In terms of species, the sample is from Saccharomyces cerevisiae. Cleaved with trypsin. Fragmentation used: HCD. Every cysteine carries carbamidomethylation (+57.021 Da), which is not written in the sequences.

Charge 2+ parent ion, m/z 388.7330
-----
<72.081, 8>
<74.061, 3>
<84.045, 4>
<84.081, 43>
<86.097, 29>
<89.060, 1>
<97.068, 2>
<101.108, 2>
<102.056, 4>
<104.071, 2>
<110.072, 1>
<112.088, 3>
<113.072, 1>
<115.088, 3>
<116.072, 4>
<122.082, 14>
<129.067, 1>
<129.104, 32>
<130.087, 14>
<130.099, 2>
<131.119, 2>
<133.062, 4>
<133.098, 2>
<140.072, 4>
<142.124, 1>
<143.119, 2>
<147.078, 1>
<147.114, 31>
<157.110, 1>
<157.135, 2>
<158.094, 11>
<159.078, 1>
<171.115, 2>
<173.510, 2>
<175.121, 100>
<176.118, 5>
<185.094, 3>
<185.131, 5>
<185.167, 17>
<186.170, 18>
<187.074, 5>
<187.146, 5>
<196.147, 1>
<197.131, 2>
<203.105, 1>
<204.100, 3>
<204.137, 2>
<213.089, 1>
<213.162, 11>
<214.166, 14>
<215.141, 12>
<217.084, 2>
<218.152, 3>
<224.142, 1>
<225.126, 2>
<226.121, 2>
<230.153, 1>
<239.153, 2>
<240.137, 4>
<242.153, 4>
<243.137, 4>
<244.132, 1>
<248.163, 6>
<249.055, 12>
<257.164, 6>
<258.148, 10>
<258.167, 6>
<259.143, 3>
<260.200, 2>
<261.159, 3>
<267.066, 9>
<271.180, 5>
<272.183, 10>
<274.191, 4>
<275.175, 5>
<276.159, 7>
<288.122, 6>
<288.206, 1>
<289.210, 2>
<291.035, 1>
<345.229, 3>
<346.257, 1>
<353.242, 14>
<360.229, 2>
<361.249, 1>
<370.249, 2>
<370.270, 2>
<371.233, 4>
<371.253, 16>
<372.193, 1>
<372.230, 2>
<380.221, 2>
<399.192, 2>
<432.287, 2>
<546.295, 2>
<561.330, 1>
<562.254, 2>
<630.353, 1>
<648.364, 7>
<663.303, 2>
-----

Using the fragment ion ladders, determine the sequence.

Precursor neutral mass is 775.451 Da (m/z 388.7330, charge state 2+).

y series read C-terminus first; origin at water plus a proton (19.018):
y1 147.114: +128.096 = K
y2 248.163: +101.049 = T
y3 361.249: +113.086 = L/I
y4 432.287: +71.038 = A
y5 561.330: +129.043 = E
y6 648.364: +87.034 = S
MH+ minus the last y ion: 128.09 = K

The spectrum matches KSEALTK, whose calculated mass is 775.444 Da. The steps do not tell L from I, so the letters chosen there are not shown by the ladders.

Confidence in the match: 0.98
Assigned peaks:
- 74.061: imm. T
- 84.045: imm. E-H2O
- 84.081: imm. K-NH3
- 86.097: imm. L/I
- 101.108: a1
- 102.056: imm. E
- 129.104: y1-H2O
- 130.087: y1-NH3
- 147.114: y1
- 230.153: y2-H2O
- 248.163: y2
- 361.249: y3
- 380.221: precursor-NH3 2+
- 399.192: b4-NH3
- 432.287: y4
- 561.330: y5
- 630.353: b6
- 648.364: y6